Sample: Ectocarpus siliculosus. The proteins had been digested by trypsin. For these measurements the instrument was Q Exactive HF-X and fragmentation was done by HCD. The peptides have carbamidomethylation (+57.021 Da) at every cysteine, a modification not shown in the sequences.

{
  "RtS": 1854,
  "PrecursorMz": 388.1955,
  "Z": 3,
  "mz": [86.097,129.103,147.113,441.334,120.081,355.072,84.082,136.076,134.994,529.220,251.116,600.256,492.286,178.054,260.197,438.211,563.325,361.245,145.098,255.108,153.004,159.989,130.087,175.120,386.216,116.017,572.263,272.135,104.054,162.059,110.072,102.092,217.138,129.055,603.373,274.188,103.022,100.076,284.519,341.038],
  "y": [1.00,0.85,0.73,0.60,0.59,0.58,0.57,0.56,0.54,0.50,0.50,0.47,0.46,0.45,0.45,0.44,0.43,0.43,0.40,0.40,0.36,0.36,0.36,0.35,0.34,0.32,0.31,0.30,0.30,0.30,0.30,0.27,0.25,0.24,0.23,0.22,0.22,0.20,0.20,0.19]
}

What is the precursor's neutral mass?
First m/z − 1.00728, then × 3: 1161.565 Da.

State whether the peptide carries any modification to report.
No, nothing to report.

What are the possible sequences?
  DRPCAAMTLK, probability 0.99

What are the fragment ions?
147.113 y1, 260.197 y2, 361.245 y3, 492.286 y4, 563.325 y5, 272.135 b2, 529.220 b4, 600.256 b5, 129.103 y1-H2O, 130.087 y1-NH3, 255.108 b2-NH3, 572.263 a5, 84.082 Imm-K-NH3, 86.097 Imm-L/I, 104.054 Imm-M

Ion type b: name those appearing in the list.
b2, b4 and b5.